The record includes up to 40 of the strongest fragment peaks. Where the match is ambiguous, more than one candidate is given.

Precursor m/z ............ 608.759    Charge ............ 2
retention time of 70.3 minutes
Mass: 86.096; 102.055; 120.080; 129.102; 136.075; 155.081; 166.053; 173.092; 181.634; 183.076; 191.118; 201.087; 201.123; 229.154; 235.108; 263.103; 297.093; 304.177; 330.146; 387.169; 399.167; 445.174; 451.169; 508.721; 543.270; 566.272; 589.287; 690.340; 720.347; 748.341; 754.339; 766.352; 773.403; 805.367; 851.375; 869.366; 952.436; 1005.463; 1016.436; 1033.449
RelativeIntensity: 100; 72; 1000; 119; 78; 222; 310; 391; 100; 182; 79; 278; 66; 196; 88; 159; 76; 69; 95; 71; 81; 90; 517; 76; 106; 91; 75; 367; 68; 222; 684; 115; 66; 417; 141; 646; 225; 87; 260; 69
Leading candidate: EAFDFRPGMM[Oxidation]
Est. probability: 0.98
Cleavages seen: 6 of 9
From protein: S-adenosylmethionine synthase 3 (METK3, Q9SJL8)
Residues: 339-348
Protein's organism: Arabidopsis thaliana
Precursor neutral mass: 1215.503 Da
Cleavage: one end was not made by the enzyme
Explained peaks:
m/z 102.055: a1
m/z 120.080: imm(F)
m/z 155.081: internal PG
m/z 166.053: y1
m/z 173.092: a2
m/z 183.076: b2-18
m/z 201.087: b2
m/z 235.108: internal FD-28
m/z 263.103: internal FD
m/z 297.093: y2
m/z 304.177: internal FR
m/z 330.146: b3-18
m/z 387.169: y4-64
m/z 445.174: b4-18
m/z 451.169: y4
m/z 508.721: y8^2
m/z 543.270: y5-64
m/z 566.272: internal FDFR
m/z 690.340: y6-64
m/z 748.341: b6-18
m/z 754.339: y6
m/z 766.352: b6
m/z 805.367: y7-64
m/z 869.366: y7
m/z 952.436: y8-64
m/z 1016.436: y8
m/z 1033.449: b9-18

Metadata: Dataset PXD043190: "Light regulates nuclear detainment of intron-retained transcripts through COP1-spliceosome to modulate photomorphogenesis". Source organism: Arabidopsis thaliana. The digesting enzyme was trypsin. Fragmentation was carried out by HCD, with Orbitrap Fusion as the instrument.